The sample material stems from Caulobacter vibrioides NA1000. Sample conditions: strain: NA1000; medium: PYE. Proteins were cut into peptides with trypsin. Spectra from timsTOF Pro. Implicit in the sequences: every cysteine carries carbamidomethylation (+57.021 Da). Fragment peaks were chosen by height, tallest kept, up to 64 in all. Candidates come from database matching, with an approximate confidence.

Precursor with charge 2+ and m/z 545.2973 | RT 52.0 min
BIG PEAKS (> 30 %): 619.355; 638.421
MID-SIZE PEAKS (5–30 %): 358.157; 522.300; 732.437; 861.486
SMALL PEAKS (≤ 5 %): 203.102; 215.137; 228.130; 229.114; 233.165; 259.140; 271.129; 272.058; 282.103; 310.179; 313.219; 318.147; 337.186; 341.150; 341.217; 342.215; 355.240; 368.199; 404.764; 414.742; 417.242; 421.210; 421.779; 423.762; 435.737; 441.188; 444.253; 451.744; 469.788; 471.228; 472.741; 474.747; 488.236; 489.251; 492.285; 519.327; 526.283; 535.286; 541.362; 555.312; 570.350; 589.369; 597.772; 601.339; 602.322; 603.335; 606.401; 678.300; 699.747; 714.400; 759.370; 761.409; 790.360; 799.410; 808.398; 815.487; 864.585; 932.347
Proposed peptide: DLEIPSFLR
Confidence in the match: 95%
Mods: none
Bonds covered: 4 of 8
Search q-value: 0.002
Protein: Cell division protein FtsZ (ftsZ, B8H080)
Residues: 496-504
Order not shown by the fragments: D1-L2, S6-R9
Annotation: 229.11 b2+ | 310.18 y5++ | 358.16 b3+ | 522.30 y4+ | 601.34 y5-H2O+ | 602.32 y5-NH3+ | 619.36 y5+ | 732.44 y6+ | 861.49 y7+